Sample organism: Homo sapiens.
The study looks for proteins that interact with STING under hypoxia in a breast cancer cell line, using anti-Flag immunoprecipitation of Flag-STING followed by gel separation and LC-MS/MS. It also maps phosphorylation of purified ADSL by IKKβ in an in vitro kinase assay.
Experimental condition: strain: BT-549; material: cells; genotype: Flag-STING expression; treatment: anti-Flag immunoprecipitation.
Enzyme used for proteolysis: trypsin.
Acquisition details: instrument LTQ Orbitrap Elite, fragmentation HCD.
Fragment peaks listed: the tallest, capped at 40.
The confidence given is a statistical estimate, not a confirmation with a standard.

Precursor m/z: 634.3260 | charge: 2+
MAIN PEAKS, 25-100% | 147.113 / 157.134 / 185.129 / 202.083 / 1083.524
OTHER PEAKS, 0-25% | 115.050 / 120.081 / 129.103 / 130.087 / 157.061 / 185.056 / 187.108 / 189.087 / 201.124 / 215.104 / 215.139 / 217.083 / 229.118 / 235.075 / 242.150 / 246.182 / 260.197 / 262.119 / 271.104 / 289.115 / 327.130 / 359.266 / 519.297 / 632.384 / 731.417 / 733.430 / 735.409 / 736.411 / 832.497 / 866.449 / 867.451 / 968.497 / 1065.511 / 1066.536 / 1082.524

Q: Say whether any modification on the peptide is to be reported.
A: Yes. Modification entry: oxidation on M4.

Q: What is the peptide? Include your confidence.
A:
1. SNSM[Oxidation]VTLGCLVK: very strong, 99%

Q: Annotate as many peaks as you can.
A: 129.10 y(1)-18 | 130.09 y(1)-17 | 147.11 y(1) | 185.06 b(2)-17 | 202.08 b(2) | 246.18 y(2) | 271.10 b(3)-18 | 289.12 b(3) | 359.27 y(3) | 519.30 y(5) | 632.38 y(6) | 733.43 y(7) | 832.50 y(8)

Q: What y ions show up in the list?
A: y1, y2, y3, y5, y6, y7 and y8.

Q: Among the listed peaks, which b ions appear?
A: b2 and b3.

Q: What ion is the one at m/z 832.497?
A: The peak at m/z 832.497 comes from y(8), that is, the last 8 residues (VTLGCLVK), charge 1+.